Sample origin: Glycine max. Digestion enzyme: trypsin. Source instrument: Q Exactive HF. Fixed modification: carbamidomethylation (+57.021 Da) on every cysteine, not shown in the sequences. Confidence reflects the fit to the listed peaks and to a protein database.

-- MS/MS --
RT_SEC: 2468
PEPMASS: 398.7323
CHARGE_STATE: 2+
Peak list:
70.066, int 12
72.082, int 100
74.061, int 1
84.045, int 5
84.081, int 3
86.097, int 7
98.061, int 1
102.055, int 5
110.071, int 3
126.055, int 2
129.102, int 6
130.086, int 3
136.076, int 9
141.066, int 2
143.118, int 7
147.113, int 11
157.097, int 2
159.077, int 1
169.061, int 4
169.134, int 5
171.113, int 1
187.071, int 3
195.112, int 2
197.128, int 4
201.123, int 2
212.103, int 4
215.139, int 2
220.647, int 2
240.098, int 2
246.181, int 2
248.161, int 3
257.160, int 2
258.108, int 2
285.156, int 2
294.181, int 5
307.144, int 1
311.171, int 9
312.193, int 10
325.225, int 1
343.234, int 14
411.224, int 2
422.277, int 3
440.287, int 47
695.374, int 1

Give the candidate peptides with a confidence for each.
EGAVPPVK (confidence 99%)

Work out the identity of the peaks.
Imm-P	70.066
Imm-V	72.082
Imm-E-H2O	84.045
Imm-K-NH3	84.081
a1	102.055
y1-H2O	129.102
y1-NH3	130.086
internal AV-CO	143.118
y1	147.113
a2	159.077
b2-H2O	169.061
internal VP-CO	169.134
internal AV	171.113
b2	187.071
internal PP	195.112
internal VP	197.128
y4^2+	220.647
b3-H2O	240.098
y2	246.181
b3	258.108
internal VPP	294.181
y3-H2O	325.225
y3	343.234
y4-H2O	422.277
y4	440.287

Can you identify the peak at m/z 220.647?
The peak at m/z 220.647 comes from y4^2+, that is, the last 4 residues (PPVK), charge 2+.